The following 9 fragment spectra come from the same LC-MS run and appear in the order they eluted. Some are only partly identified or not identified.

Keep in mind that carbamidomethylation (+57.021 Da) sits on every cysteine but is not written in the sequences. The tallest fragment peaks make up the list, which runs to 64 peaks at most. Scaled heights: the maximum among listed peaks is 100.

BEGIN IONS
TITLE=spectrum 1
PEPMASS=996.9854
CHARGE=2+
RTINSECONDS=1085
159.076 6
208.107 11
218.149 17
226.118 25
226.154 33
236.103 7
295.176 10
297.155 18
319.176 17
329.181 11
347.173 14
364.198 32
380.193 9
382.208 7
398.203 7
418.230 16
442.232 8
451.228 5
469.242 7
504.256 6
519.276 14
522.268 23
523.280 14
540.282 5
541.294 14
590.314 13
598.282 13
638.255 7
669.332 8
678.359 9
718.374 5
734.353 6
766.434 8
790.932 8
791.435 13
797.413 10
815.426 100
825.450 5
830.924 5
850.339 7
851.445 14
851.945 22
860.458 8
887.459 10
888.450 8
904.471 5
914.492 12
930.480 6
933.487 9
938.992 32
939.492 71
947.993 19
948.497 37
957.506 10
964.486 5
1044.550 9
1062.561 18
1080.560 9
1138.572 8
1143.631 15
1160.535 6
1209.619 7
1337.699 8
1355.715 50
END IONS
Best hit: SASS(ph)PKPDTKVPQATAEAK (probable, 95%)
Modifications: phosphorylation on S4
Mass error: -0.1 ppm
Peak annotations:
ion	m/z
b2	159.08
y2	218.15
internal-PQA	297.16
y3-H2O	329.18
internal-PQAT	398.20
y4	418.23
internal-KPDT	442.23
internal-PQATA	469.24
y5	519.28
b6-H3PO4	540.28
internal-PDTKV	541.29
y6	590.31
internal-PQATAE	598.28
b6	638.26
y13^2	678.36
y7	718.37
y15^2	790.93
y15^2 M+1	791.44
y8-H2O	797.41
y8	815.43
y16-H3PO4^2	825.45
b8	850.34
y18-H3PO4^2	904.47
y9	914.49
precursor-H3PO4^2	947.99
precursor-H3PO4^2 M+1	948.50
b11-H3PO4	1080.56
y11	1143.63
b11-H2O	1160.54
y13-H2O	1337.70
y13	1355.72

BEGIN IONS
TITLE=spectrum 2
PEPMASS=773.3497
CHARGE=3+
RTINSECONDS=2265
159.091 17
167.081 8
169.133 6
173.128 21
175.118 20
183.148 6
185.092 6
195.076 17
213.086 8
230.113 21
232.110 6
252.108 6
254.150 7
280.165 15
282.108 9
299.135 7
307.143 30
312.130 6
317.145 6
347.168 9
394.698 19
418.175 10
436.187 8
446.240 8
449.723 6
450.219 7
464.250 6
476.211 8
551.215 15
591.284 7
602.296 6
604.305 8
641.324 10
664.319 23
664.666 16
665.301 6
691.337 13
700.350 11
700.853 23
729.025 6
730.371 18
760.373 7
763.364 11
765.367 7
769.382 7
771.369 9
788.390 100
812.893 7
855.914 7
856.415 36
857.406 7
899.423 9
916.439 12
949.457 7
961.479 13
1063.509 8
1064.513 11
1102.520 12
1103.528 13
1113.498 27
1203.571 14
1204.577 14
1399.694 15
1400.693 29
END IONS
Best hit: ETS(ph)PISSHPVTWQPSKEGDR (likely, 70%) / ET(ph)SPISSHPVTWQPSKEGDR (unlikely, 15%)
Positional isomers that this scan does not fully resolve.
Peak annotations (top candidate):
ion	m/z
imm(W)	159.09
y1	175.12
b2-H2O	213.09
internal-SSH	312.13
y3	347.17
y7^2	394.70
y8-H2O^2	449.72
y8-NH3^2	450.22
y4	476.21
y10^2	602.30
y5	604.31
y6	691.34
y12^2	700.35
y13-NH3^2	760.37
b14-H3PO4^2	765.37
y7-NH3	771.37
y7	788.39
y15^2	855.91
y8-NH3	899.42
y8	916.44
y9	1102.52
y9 M+1	1103.53
y10	1203.57
y10 M+1	1204.58
y12	1399.69

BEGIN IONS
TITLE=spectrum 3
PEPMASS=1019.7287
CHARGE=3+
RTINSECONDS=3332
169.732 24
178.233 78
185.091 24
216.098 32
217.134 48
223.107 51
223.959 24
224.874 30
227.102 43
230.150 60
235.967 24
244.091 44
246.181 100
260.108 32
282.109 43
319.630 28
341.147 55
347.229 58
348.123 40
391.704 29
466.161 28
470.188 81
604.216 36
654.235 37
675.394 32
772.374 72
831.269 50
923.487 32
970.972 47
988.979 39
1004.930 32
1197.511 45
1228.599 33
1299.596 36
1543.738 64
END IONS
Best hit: YS(ph)DTTDS(ph)DPENEPFDEDQHSQITKV (possible, 40%) / YS(ph)DTT(ph)DSDPENEPFDEDQHSQITKV (unlikely, 15%) / YS(ph)DT(ph)TDSDPENEPFDEDQHSQITKV (unlikely, 15%) / YSDTT(ph)DS(ph)DPENEPFDEDQHSQITKV (unlikely, 5%) / something unlisted (unlikely, 25%)
Positional isomers that this scan does not fully resolve.
Peak annotations (top candidate):
ion	m/z
y2	246.18
internal-PEN	341.15
y3	347.23
b3-H3PO4	348.12
internal-PENE	470.19
y13^2	772.37
y8-NH3	923.49
y13	1543.74

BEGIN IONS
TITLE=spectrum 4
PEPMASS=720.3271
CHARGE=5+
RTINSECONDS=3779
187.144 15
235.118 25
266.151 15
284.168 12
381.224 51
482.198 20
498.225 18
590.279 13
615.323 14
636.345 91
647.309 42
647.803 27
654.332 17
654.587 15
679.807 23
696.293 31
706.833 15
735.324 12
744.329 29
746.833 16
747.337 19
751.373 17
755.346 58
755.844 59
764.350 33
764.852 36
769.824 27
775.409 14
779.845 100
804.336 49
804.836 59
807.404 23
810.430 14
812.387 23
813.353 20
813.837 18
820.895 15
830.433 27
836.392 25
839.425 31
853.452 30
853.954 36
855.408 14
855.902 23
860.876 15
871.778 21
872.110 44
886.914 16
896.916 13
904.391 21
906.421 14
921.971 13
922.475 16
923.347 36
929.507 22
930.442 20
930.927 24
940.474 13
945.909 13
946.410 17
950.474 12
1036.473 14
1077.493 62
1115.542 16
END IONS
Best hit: FRT(ph)PSELHNDNFSLSTIAEGSHPNDDPSAPHK (likely, 65%) / FRTPS(ph)ELHNDNFSLSTIAEGSHPNDDPSAPHK (unlikely, 30%)
Positional isomers that this scan does not fully resolve.
Peak annotations (top candidate):
ion	m/z
internal-HP	235.12
y2	284.17
y3	381.22
b10-H3PO4^2	590.28
y6	636.35
b11-H3PO4^2	647.31
y13^2	679.81
b11^2	696.29
y14-H2O^2	735.32
y14^2	744.33
b19^3	747.34
y7	751.37
b13-H3PO4^2	764.35
b13-H3PO4^2 M+1	764.85
b12^2	769.82
y15^2	779.85
b13-H2O^2	804.34
b13-NH3^2	804.84
b14-H3PO4^2	820.90
y16^2	836.39
b14-H2O^2	860.88
y17^2	886.91
b15-H2O^2	904.39
b8-H3PO4	950.47
y10	1077.49

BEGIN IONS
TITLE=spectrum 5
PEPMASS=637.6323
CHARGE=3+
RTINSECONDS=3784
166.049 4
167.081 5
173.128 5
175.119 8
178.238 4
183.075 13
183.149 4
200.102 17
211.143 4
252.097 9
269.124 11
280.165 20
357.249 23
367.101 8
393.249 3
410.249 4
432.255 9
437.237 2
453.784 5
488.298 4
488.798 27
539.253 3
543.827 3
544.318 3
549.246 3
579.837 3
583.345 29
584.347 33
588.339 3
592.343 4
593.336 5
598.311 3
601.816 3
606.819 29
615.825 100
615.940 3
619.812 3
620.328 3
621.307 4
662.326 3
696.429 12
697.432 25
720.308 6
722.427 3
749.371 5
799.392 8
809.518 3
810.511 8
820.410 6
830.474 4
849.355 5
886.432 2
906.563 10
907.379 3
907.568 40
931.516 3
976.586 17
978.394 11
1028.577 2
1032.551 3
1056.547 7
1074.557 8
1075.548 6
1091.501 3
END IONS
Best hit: RAS(ph)LLQAIEECQQER (probable, 90%)
Modifications: phosphorylation on S3
Mass error: +1.7 ppm
Peak annotations:
ion	m/z
y1	175.12
b4-H3PO4	410.25
b5	621.31
y5	720.31
b7-H3PO4	722.43
b6	749.37
b7	820.41
y6	849.36
y7	978.39

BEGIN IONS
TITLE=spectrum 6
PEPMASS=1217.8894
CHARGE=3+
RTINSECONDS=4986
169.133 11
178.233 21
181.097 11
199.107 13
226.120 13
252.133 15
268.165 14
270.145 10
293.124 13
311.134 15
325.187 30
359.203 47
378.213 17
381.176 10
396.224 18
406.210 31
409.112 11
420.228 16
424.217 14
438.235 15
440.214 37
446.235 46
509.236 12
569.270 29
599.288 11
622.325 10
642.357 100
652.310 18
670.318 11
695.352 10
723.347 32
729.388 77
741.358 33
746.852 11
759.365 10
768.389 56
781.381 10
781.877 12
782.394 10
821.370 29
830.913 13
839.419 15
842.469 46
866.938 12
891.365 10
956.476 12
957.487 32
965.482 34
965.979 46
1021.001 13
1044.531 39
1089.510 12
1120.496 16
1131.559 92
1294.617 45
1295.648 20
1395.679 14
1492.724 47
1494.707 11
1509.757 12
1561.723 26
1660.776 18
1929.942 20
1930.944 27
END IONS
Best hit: SS(ph)PGLYTAPVQDSLQPTAVS(ph)PTYSSDISPVSPSR (likely, 80%) / S(ph)SPGLYTAPVQDSLQPTAVS(ph)PTYSSDISPVSPSR (unlikely, 10%)
Positional isomers that this scan does not fully resolve.
Peak annotations (top candidate):
ion	m/z
internal-PT-H2O	181.10
internal-PT	199.11
internal-QP	226.12
internal-TAP-H2O	252.13
internal-PGL	268.17
internal-TAP	270.15
b4-H3PO4	311.13
internal-PVQ	325.19
y3	359.20
internal-APVQ	396.22
b4	409.11
b5-H3PO4	424.22
internal-PVQD	440.21
y4	446.24
y6	642.36
y7	729.39
b8-H3PO4	759.37
y15-H3PO4^2	781.38
y15-H3PO4^2 M+1	781.88
y15-H2O^2	821.37
y16-H3PO4^2	830.91
y8	842.47
y9	957.49
y19-H3PO4^2	965.48
y19-H3PO4^2 M+1	965.98
y10	1044.53
y11	1131.56
y12	1294.62
y13	1395.68
y14	1492.72
y15-H3PO4	1561.72
y19-H3PO4	1929.94
y19-H3PO4 M+1	1930.94

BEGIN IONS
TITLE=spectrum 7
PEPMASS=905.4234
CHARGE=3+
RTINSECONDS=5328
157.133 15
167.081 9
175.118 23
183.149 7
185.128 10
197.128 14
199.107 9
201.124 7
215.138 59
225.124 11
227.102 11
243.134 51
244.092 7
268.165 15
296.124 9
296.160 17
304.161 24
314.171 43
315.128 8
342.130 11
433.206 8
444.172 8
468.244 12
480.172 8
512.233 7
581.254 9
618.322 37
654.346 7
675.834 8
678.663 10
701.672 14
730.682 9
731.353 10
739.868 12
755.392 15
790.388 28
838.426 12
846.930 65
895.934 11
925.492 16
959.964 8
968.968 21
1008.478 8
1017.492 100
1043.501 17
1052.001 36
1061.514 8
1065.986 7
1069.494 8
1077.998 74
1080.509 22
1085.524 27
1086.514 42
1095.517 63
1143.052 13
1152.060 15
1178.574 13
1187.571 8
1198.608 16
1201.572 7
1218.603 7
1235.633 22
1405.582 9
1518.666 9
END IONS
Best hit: ELALSS(ph)PEDLTQDFEELKREER (confident, 98%)
Modifications: phosphorylation on S6
Mass error: -0.0 ppm
Peak annotations:
ion	m/z
internal-LA-CO	157.13
y1	175.12
internal-LA	185.13
internal-PE-CO	199.11
internal-LS	201.12
a2	215.14
b2-H2O	225.12
internal-PE	227.10
b2	243.13
internal-QD	244.09
b3-H2O	296.16
y2	304.16
b3	314.17
internal-PED	342.13
y3	433.21
y9^2	618.32
y10^2	675.83
y11-NH3^2	731.35
y11^2	739.87
y12^2	790.39
y13^2	846.93
y14-NH3^2	895.93
y15-H2O^2	959.96
y15^2	968.97
y16-H2O^2	1008.48
y16^2	1017.49
y17-H3PO4^2	1052.00
y18-H3PO4^2	1095.52
y19-H3PO4^2	1152.06
y20-H3PO4^2	1187.57
y9-NH3	1218.60
y9	1235.63
Likely co-fragmented peptide: ADQELMTYSHDNIICGITSVSFSK, charge 3, m/z 906.09; its peaks: b3 315.13, b4 444.17, y4 468.24, y6 654.35, y7 755.39, y9 925.49, y10 1085.52, y11 1198.61

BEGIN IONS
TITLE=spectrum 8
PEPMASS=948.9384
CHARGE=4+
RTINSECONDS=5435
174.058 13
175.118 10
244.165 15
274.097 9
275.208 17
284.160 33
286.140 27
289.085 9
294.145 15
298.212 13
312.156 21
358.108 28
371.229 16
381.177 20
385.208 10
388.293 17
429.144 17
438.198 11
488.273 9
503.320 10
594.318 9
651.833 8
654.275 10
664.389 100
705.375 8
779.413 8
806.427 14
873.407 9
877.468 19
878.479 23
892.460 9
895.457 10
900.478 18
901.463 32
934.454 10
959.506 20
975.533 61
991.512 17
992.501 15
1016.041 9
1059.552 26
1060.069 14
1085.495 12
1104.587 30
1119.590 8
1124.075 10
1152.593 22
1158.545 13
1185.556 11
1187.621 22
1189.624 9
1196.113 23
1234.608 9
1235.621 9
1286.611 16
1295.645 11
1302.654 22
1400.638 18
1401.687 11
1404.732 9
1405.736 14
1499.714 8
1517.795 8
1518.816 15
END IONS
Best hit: (ac)-MDS(ph)ASQDINLNSPNKGVLSDFM(ox)TDVPVDPGVVHR (possible, 40%) / (ac)-MDSASQDINLNS(ph)PNKGVLSDFM(ox)TDVPVDPGVVHR (unlikely, 35%) / (ac)-MDSASQDINLNSPNKGVLS(ph)DFM(ox)TDVPVDPGVVHR (unlikely, 5%) / something unlisted (unlikely, 20%)
Positional isomers that this scan does not fully resolve.
Peak annotations (top candidate):
ion	m/z
b1	174.06
y1	175.12
b2	289.09
internal-DVP	312.16
b3-H3PO4	358.11
b4-H3PO4	429.14
y9^2	488.27
y6	664.39
y7	779.41
y8	878.48
y9	975.53
y11	1189.62

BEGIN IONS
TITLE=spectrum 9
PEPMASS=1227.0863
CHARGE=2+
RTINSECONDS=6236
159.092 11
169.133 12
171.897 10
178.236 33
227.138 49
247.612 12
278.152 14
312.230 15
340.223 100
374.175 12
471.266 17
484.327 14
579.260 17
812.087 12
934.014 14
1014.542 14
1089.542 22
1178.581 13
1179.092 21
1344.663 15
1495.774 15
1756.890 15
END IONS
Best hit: (ac)-ALIMEPVSKWS(ph)PSQVVDWMK (probable, 85%) / something unlisted (unlikely, 15%)
Modifications: acetylation on the N-terminus and phosphorylation on S11
Mass error: +0.3 ppm
Peak annotations:
ion	m/z
imm(W)	159.09
b2	227.14
y2	278.15
a3	312.23
b3	340.22
internal-IME	374.18
b4	471.27
y4	579.26
y9	1089.54

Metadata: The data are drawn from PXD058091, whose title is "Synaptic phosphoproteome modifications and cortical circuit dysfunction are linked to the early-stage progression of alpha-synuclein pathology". Species sampled: Mus musculus. The sample: strain: C57; material: sensorimotor cortex homogenate; treatment: alpha-synuclein preformed fibrils; time: 3 months post-injection; extract: phosphopeptide enrichment (PolyMAC). Digestion of the proteins employed trypsin. Acquisition: HCD on Orbitrap Fusion Lumos.